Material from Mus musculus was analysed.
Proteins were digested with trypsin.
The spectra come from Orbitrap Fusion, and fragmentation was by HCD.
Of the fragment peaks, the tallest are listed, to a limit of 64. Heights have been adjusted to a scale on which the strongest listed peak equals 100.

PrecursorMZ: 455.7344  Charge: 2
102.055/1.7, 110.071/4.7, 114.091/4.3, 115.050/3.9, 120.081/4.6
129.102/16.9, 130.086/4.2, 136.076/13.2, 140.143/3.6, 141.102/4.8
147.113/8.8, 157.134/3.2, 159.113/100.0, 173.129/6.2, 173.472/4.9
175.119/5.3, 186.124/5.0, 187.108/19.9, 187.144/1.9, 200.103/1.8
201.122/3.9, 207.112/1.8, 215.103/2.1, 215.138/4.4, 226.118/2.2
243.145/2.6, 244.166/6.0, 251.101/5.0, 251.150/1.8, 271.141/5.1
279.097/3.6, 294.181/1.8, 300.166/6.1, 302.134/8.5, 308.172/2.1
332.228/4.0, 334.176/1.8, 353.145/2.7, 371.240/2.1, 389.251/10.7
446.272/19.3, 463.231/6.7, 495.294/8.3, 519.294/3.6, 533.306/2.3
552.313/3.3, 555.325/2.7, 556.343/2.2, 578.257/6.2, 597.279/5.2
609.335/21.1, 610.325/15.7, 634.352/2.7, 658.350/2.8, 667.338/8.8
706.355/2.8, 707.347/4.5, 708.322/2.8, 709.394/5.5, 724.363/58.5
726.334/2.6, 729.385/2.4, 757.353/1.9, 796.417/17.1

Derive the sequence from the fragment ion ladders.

A neutral mass of 909.454 Da follows from the precursor at m/z 455.7344 with charge 2+.

y series, C-terminal end first, starting from the mass of water plus a proton (19.018):
y1 147.113: +128.095 = K
y ion 389.251: +242.138 = a gap (could be E + L/I, or K + N, in either order)
y ion 446.272: +57.021 = G
y ion 609.335: +163.063 = Y
y ion 724.363: +115.028 = D
From the final y ion to the whole peptide (MH+): 186.10 = a gap (could be W, or S + V, in either order)

The b ions, taken from the N-terminus, build up from a proton (1.007):
b2 187.108: +186.101 = a gap (could be S + V, in either order)
b3 302.134: +115.026 = D

Combined: [186.101]DYG[242.138]K. These steps give only the mass of each gap.

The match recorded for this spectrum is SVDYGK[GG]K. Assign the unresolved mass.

SV weighs 186.100, for the gap of 186.101.
K[GG] weighs 242.138, for the gap of 242.138.
The whole peptide comes to 909.456 Da, against 909.454 measured.

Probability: 0.99
Fragment assignments:
129.102  y1-H2O
130.086  y1-NH3
136.076  immonium Y
147.113  y1
159.113  a2
187.108  b2
215.103  int. VD
251.101  int. DY-CO
279.097  int. DY
300.166  int. GK[GG]
302.134  b3
371.240  y2-H2O
389.251  y2
446.272  y3
463.231  int. YGK[GG]
578.257  int. DYGK[GG]
609.335  y4
706.355  y5-H2O
724.363  y5